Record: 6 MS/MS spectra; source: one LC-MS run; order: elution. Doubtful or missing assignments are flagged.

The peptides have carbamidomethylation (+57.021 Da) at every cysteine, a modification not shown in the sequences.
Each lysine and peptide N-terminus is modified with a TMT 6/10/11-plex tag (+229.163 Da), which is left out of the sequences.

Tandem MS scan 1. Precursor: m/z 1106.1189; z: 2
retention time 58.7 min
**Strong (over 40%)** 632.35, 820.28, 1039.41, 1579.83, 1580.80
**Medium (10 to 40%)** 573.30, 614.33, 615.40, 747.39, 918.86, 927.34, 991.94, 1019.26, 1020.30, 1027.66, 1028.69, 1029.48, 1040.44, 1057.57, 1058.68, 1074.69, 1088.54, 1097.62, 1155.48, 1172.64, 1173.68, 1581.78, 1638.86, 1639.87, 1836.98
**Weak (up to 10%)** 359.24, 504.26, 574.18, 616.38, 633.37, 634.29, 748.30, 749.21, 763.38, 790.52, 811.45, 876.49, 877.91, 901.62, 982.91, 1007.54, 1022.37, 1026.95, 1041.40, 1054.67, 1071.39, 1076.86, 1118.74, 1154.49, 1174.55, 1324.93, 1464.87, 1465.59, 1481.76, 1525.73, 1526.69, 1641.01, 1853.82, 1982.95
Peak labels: -
Possible sequences: not identified

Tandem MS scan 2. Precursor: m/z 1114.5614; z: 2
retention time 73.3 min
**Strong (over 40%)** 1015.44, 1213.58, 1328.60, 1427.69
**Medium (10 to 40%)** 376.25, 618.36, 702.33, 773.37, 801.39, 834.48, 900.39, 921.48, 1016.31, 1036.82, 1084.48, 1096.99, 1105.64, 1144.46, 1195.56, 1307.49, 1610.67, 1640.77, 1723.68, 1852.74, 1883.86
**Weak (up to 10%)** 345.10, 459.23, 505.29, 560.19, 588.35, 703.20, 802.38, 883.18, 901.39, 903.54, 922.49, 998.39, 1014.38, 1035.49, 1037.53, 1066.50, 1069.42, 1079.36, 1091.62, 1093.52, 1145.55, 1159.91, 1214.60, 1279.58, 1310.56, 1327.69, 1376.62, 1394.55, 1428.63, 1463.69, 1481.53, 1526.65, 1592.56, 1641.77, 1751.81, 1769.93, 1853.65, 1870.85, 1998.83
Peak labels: 345.10: b1; 376.25: y1; 459.23: b2; 505.29: y2; 560.19: a3; 588.35: b3; 618.36: y3; 702.33: b4; 703.20: b4 isotope; 773.37: a5; 801.39: b5; 802.38: b5 isotope; 834.48: y5; 900.39: b6; 901.39: b6 isotope; 903.54: y6-H2O; 921.48: y6; 922.49: y6 isotope; 998.39: b7-NH3; 1015.44: b7; 1016.31: b7 isotope; 1066.50: y7-H2O; 1084.48: y7; 1105.64: prec-H2O 2+; 1144.46: b8; 1145.55: b8 isotope; 1195.56: y8-H2O; 1213.58: y8; 1214.60: y8 isotope; 1279.58: a9; 1307.49: b9; 1310.56: y9-H2O; 1328.60: y9; 1376.62: b10-H2O; 1394.55: b10; 1427.69: y10; 1428.63: y10 isotope; 1463.69: b11-H2O; 1481.53: b11; 1526.65: y11; 1592.56: b12-H2O; 1610.67: b12; 1640.77: y12; 1641.77: y12 isotope; 1723.68: b13; 1751.81: y13-H2O; 1769.93: y13; 1852.74: b14; 1853.65: b14 isotope; 1883.86: y14
Possible sequences: {"DNENVVN(+0.98)EYSSELEK": "99%"}

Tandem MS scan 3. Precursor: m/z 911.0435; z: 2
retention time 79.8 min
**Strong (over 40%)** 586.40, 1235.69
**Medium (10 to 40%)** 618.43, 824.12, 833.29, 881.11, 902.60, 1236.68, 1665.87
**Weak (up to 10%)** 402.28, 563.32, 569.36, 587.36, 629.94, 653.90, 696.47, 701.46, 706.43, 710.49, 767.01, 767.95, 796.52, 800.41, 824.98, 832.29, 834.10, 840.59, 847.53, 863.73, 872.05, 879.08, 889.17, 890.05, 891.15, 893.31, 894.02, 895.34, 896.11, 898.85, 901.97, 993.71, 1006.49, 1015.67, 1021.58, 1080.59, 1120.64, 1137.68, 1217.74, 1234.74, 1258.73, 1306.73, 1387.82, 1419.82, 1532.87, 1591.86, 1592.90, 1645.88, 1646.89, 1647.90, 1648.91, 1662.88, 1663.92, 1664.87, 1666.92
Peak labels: -
Possible sequences: none found

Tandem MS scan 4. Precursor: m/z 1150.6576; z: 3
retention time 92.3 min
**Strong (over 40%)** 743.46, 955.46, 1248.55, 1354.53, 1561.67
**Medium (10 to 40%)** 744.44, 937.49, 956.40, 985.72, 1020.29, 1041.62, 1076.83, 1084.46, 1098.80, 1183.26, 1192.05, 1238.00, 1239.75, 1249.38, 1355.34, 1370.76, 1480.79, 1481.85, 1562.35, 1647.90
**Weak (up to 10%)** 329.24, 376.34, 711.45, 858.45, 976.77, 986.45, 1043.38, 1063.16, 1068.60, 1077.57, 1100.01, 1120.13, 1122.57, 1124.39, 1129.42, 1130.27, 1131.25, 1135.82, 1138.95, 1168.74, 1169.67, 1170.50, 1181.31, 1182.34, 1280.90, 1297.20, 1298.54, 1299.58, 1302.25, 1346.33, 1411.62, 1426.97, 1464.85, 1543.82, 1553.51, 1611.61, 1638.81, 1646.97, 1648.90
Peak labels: 329.24: b1; 376.34: y1; 711.45: b5; 743.46: y4; 744.44: y4 isotope; 858.45: y5; 937.49: y6-H2O; 955.46: y6; 956.40: y6 isotope; 985.72: y13 2+; 1020.29: b14 2+; 1041.62: y23 3+; 1043.38: y14 2+; 1068.60: y7; 1076.83: b15 2+; 1169.67: y8; 1170.50: y8 isotope; 1181.31: y16 2+; 1192.05: b17 2+; 1238.00: y17 2+; 1248.55: b18 2+; 1298.54: y9; 1354.53: b20 2+; 1411.62: y10; 1426.97: y20 2+; 1480.79: b11; 1481.85: b11 isotope; 1561.67: y23 2+
Possible sequences: {"VPTAIHQLYLDSNKIETIPN(+0.98)GYFK": "98%"}

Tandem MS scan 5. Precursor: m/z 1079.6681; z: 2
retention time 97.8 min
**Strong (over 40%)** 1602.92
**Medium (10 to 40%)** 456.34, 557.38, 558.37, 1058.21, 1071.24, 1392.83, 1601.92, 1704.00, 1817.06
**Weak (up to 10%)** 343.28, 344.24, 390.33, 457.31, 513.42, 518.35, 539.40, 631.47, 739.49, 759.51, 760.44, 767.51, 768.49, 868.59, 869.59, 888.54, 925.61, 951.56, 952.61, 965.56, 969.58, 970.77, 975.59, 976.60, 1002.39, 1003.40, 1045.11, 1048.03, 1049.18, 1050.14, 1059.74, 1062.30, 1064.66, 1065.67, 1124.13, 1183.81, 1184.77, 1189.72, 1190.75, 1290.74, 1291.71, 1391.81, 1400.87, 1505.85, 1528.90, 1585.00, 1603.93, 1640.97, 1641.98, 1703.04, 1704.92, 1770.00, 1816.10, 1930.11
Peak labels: -
Possible sequences: no confident match

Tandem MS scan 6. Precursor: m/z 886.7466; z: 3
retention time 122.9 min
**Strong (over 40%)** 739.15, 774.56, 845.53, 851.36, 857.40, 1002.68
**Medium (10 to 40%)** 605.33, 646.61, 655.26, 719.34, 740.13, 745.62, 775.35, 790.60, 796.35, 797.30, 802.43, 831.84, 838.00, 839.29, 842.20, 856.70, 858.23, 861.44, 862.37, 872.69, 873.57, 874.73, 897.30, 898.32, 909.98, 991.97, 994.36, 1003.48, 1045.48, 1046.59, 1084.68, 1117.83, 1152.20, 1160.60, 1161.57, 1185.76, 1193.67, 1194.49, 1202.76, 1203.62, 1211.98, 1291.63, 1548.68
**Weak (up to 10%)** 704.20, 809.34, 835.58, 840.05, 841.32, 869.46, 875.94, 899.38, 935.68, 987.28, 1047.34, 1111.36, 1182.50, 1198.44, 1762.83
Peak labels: 605.33: b3; 719.34: b4; 739.15: b10 2+; 774.56: b11 2+; 831.84: b12 2+; 897.30: y8; 909.98: b14 2+; 1002.68: b15 2+; 1045.48: b6; 1111.36: y10; 1117.83: b17 2+; 1152.20: b18-H2O 2+; 1160.60: b7; 1161.57: b7 isotope; 1182.50: y11; 1202.76: b19-H2O 2+; 1211.98: b19 2+; 1291.63: b8
Possible sequences: {"VYINYYDMNAAN(+0.98)VGWNN(+0.98)STFA": "25%", "VYINYYDMNAAN(+0.98)VGWN(+0.98)NSTFA": "20%", "VYINYYDMN(+0.98)AANVGWNN(+0.98)STFA": "15%", "VYINYYDMN(+0.98)AANVGWN(+0.98)NSTFA": "15%"}

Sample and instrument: In terms of species, the sample is from Homo sapiens. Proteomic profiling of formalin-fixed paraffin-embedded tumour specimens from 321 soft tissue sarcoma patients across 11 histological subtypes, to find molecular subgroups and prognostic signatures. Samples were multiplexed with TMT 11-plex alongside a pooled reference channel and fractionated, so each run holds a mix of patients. Conditions of this sample: material: formalin-fixed paraffin-embedded tumour tissue; clinical group: soft tissue sarcoma; mixed: 10 sarcoma patient samples plus pooled reference; fraction: high-pH fraction 04. Protease: trypsin. The measurements used Orbitrap Fusion Lumos as the mass spectrometer and CID for fragmentation. Fragment m/z values are accurate only to about 0.5.